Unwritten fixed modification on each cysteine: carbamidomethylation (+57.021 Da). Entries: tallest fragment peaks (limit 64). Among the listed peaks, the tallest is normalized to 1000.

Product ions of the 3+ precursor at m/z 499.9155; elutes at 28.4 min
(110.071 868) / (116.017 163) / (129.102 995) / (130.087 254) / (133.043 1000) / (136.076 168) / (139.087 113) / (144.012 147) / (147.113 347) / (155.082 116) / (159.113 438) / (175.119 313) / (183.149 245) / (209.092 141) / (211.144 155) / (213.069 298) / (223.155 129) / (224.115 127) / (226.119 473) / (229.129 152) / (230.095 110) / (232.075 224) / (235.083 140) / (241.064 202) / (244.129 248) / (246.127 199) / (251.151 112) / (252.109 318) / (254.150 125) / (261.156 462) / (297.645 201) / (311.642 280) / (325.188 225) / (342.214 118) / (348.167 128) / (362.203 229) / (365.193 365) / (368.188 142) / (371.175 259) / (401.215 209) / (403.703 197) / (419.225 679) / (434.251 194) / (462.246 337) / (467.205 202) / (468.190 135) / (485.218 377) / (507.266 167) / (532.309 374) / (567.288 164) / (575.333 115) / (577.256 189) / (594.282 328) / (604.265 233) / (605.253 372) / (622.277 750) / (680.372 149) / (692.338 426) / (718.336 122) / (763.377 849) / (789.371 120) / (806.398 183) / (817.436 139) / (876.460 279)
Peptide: CPLNHIACLGTNK
How sure: very high
PTMs: only the fixed ones | Elemental formula: C62H104N20O19S2 | Mass error: +1.2 ppm | Matched intensity: 75% | Bonds covered: 10 of 12 | Order not fixed by the main ion series: C1-L3
Assigned peaks: 147.113 (y1+), 261.156 (y2+), 362.203 (y3+), 419.225 (y4+), 532.309 (y5+), 692.338 (y6+), 763.377 (y7+), 876.460 (y8+), 507.266 (y9++), 371.175 (b3+), 485.218 (b4+), 622.277 (b5+), 311.642 (b5++), 368.188 (b6++), 806.398 (b7+), 403.703 (b7++), 129.102 (y1-H2O+), 130.087 (y1-NH3+), 244.129 (y2-NH3+), 401.215 (y4-H2O+), 467.205 (b4-H2O+), 468.190 (b4-NH3+), 604.265 (b5-H2O+), 605.253 (b5-NH3+), 718.336 (b6-NH3+), 789.371 (b7-NH3+), 133.043 (a1+), 230.095 (a2+), 594.282 (a5+), 183.149 (internal PL-CO), 211.144 (internal PL), 223.155 (internal HI-CO), 224.115 (internal NH-CO), 232.075 (internal AC), 251.151 (internal HI), 252.109 (internal NH), 325.188 (internal PLN), 365.193 (internal LNH), 462.246 (internal PLNH), 575.333 (internal PLNHI), 110.071 (imm(H))

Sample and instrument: The sample: run type: standard. Peptide fragmentation: HCD. Source: synthetic peptides.